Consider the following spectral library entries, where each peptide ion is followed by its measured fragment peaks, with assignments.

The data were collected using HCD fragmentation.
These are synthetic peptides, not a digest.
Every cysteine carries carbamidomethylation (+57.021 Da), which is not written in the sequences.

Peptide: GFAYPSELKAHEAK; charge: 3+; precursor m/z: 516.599
'555.301': 999 <y10^2>
'672.352': 558 <y12^2>
'177.102': 484 <a2>
'636.833': 329 <y11^2>
'205.097': 261 <b2>
'120.081': 161 <immonium F>
'276.134': 149 <b3>
'682.840': 141
'207.113': 81 <internal AY-CO>
'546.297': 70 <y10-H2O^2>
'136.076': 63 <immonium Y>
'1109.592': 60 <y10>
'218.150': 59 <y2>
'157.134': 52
'618.811': 51
'129.102': 44 <y1-H2O>
'717.390': 40
'506.776': 40 <y9^2>
'510.933': 36 <precursor-H2O^3 iso1>
'235.108': 36 <internal AY>
'510.599': 34 <precursor-H2O^3>
'147.113': 34 <y1>
'627.828': 33 <y11-H2O^2>
'449.560': 28
'1012.543': 28 <y9>
'482.249': 26
'674.329': 25
'561.299': 25
'661.332': 24
'796.471': 23 <y7>
'892.454': 23
'650.842': 23
'511.233': 23
'411.204': 22
'617.296': 21
'545.268': 21
'681.372': 21
'569.279': 20
'663.345': 19 <y12-H2O^2>
'645.840': 18
Conf.: very strong, 99%

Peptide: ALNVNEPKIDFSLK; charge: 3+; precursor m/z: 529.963
'157.134': 999 <a2>
'702.380': 700 <y12^2>
'947.556': 310 <y8>
'186.124': 303 <internal NV-CO>
'185.129': 254 <b2>
'645.359': 207 <y11^2>
'595.825': 204 <y10^2>
'214.119': 197 <internal NV>
'693.868': 176 <y12-NH3^2>
'474.282': 161 <y8^2>
'494.298': 155 <y4>
'147.113': 141 <y1>
'1190.642': 111 <y10>
'129.102': 97 <y1-H2O>
'650.351': 97
'244.093': 81 <internal NE>
'609.325': 80 <y5>
'722.408': 78 <y6>
'587.312': 73 <y10-NH3^2>
'260.197': 71 <y2>
'299.172': 60 <b3>
'328.161': 58 <internal NVN>
'130.086': 56 <y1-NH3>
'758.923': 54 <y13^2>
'801.450': 53
'226.155': 53 <internal PK>
'228.134': 53 <internal LN>
'457.201': 52 <internal NVNE>
'688.367': 52 <internal PKIDFS>
'707.865': 47
'910.464': 43
'347.229': 43 <y3>
'1076.598': 40 <y9>
'601.328': 39
'169.097': 38
'216.098': 37 <internal NE-CO>
'685.360': 35
'226.083': 31 <internal NE-H2O>
'454.266': 29 <internal PKID>
'1173.618': 28 <y10-NH3>
Conf.: very strong, 99%